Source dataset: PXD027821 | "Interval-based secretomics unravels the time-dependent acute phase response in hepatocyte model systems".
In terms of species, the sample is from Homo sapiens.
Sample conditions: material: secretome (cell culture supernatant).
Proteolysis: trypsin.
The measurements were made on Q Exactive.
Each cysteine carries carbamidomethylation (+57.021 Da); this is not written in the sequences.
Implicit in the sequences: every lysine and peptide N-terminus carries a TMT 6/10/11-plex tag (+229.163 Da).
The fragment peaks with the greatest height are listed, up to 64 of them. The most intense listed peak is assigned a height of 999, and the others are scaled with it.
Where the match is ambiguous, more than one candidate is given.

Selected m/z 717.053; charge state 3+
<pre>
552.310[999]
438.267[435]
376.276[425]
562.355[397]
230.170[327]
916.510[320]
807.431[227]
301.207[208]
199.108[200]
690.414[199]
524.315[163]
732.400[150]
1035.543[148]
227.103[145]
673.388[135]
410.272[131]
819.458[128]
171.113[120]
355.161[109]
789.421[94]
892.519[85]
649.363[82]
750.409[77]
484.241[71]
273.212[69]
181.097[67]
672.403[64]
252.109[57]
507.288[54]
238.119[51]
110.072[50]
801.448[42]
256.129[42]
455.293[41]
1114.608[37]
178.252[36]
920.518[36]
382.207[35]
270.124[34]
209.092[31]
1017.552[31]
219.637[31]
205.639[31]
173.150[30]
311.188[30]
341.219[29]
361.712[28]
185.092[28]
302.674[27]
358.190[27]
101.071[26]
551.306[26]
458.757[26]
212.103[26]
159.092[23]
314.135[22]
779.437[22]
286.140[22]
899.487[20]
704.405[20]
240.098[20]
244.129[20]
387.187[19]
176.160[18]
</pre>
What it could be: {"AHNPTGIDPTPEQWK": "99%"}
Molecular formula: C91[13C]8H151N23[15N]2O28; Monoisotopic mass: 2148.1369 Da; Share of listed intensity explained: 92%; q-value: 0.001; Protein: Aspartate aminotransferase, cytoplasmic (GOT1, P17174); Residues: 193-207; Measured neutral mass: 2148.137 Da; Peptide ends: one end was not made by the enzyme; Order not shown by the fragments: none
Labelled peaks:
y(1): 376.276
y(2): 562.355
y(3): 690.414
y(4): 819.458
y(5): 916.510
y(5)^2: 458.757
y(6): 1017.552
y(7): 1114.608
b(1): 301.207
b(2): 438.267
b(2)^2: 219.637
b(3): 552.310
b(4): 649.363
b(5): 750.409
b(6): 807.431
b(7): 920.518
b(8): 1035.543
y(3)-H2O: 672.403
y(3)-NH3: 673.388
y(4)-H2O: 801.448
y(5)-NH3: 899.487
b(5)-H2O: 732.400
b(6)-H2O: 789.421
a(1): 273.212
a(2): 410.272
a(3): 524.315
a(6): 779.437
a(7): 892.519
int. GI: 171.113
int. PT-H2O: 181.097
int. PT: 199.108
int. PE-H2O: 209.092
int. NP: 212.103
int. PE: 227.103
int. PTG-H2O: 238.119
int. HN: 252.109
int. PTG: 256.129
int. GID: 286.140
int. DPT: 314.135
int. PEQ: 355.161
int. TGID: 387.187
int. PTGID: 484.241
imm. Q: 101.071
imm. H: 110.072
imm. W: 159.092
whole tag: 230.170